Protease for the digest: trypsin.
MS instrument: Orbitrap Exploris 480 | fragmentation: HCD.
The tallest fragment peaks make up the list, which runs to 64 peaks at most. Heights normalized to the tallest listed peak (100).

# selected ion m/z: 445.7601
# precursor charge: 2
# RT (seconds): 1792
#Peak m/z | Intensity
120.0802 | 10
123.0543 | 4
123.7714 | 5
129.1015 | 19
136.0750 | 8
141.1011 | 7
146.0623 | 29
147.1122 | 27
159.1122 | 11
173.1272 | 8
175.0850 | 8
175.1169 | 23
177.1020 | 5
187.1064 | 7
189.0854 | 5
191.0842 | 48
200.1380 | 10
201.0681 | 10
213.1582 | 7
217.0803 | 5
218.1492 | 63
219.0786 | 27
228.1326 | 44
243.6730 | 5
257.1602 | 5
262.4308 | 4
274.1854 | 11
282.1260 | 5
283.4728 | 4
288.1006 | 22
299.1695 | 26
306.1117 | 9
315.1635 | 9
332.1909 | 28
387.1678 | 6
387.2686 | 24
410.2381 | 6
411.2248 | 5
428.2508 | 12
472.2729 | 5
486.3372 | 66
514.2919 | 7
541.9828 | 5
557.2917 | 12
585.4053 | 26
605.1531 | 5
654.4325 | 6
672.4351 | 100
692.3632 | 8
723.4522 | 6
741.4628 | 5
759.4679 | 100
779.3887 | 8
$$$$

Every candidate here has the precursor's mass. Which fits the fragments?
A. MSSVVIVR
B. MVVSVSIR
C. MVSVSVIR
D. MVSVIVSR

Candidate A. b and y ions matched to peaks: 10 for A, 2 for B, 3 for C and 2 for D.

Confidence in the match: almost certain, 99%
Peak annotations: 759.47 y(7), 672.44 y(6), 486.34 y(4), 191.08 a(2), 219.08 b(2), 585.41 y(5), 387.27 y(3), 175.12 y(1), 288.10 b(3)-H2O, 159.11 SV-CO internal, 274.19 y(2), 201.07 b(2)-H2O, 306.11 b(3), 213.16 VI internal, 187.11 SV internal, 387.17 b(4)-H2O, 654.43 y(6)-H2O, 257.16 y(2)-NH3, 741.46 y(7)-H2O, 243.67 y(4)^2